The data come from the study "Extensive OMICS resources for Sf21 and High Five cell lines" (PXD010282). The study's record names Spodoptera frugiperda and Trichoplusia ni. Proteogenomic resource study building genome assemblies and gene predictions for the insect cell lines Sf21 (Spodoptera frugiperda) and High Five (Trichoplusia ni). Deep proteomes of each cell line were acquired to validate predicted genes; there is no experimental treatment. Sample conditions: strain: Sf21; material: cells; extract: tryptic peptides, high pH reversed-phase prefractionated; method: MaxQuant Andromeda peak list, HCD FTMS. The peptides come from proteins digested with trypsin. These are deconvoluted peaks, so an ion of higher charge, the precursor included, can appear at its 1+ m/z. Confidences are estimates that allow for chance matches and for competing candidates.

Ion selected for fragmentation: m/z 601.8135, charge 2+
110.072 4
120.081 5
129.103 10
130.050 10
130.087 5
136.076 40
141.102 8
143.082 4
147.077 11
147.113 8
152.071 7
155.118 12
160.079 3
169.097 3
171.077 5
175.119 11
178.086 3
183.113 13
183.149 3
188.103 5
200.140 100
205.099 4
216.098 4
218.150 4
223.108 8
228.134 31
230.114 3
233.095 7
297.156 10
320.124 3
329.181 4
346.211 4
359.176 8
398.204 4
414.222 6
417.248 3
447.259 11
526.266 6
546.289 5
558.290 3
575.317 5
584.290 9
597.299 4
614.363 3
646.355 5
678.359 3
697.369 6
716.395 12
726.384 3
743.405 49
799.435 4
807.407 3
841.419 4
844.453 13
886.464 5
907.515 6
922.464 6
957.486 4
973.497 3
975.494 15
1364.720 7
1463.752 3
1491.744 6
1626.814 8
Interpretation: NIMTPAQTQAK, probability 99%
Modified residues: none
Chemical formula: C50H87N15O17S
Calculated monoisotopic mass: 1201.6125 Da
Precursor mass error: -0.1 ppm
Backbone bonds with an ion: 9 of 10
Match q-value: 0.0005
Measured neutral mass: 1201.612 Da
Order not shown by the fragments: N1-I2
Annotation:
| m/z | ion |
|---|---|
| 129.10 | y1-H2O |
| 130.09 | y1-NH3 |
| 141.10 | int(PA-CO) |
| 147.11 | y1 |
| 169.10 | int(PA) |
| 200.14 | a2 |
| 205.10 | int(MT-CO) |
| 218.15 | y2 |
| 228.13 | b2 |
| 230.11 | int(QT) |
| 233.10 | int(MT) |
| 297.16 | int(PAQ) |
| 329.18 | y3-NH3 |
| 346.21 | y3 |
| 359.18 | b3 |
| 398.20 | int(TPAQ) |
| 447.26 | y4 |
| 526.27 | int(PAQTQ) |
| 558.29 | y5-NH3 |
| 575.32 | y5 |
| 597.30 | int(PAQTQA) |
| 646.36 | y6 |
| 726.38 | y7-NH3 |
| 743.41 | y7 |
| 844.45 | y8 |
| 957.49 | y9-H2O |
| 975.49 | y9 |